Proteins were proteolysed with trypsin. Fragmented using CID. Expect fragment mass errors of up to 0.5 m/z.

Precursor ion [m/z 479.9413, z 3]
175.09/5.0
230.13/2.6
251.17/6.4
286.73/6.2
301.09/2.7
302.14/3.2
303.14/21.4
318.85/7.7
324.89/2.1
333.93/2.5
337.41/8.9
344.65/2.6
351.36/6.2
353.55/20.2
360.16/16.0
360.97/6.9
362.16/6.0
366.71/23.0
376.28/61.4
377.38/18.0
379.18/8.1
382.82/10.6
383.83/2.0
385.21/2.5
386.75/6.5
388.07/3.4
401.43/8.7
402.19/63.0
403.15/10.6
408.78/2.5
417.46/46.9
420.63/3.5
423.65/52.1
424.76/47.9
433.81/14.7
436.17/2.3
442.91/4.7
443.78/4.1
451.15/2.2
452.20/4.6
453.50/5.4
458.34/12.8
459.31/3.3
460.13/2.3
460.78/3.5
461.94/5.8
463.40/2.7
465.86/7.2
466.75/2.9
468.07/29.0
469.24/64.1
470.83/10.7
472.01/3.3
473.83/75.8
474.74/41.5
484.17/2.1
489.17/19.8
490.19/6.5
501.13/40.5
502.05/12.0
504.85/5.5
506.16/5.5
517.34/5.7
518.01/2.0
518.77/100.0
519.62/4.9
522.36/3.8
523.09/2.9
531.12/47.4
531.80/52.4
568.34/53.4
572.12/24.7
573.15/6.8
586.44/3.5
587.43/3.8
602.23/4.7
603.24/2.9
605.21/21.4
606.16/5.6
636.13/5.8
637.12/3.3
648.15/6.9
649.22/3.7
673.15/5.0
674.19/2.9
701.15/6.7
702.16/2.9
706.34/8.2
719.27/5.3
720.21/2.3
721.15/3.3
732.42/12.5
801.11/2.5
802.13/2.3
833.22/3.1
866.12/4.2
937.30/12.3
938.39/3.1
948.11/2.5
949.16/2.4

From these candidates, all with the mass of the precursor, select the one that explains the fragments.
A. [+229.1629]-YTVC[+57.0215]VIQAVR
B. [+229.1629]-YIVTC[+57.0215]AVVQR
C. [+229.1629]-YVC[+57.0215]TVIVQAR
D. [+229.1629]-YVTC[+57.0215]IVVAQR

It's B: [+229.1629]-YIVTC[+57.0215]AVVQR. Ion types: b and y; matched: 4 for A, 18 for B, 4 for C and 8 for D.

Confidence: 0.99
Peak assignments:
175.09 → y1
303.14 → y2
366.71 → y6^2
402.19 → y3
403.15 → y3 M+1
417.46 → y7^2
433.81 → b5^2
469.24 → b6^2
473.83 → precursor-H2O^3
501.13 → y4
502.05 → y4 M+1
506.16 → b2
518.77 → b7^2
568.34 → b8^2
572.12 → y5
573.15 → y5 M+1
605.21 → b3
606.16 → b3 M+1
706.34 → b4
732.42 → y6
937.30 → b6
938.39 → b6 M+1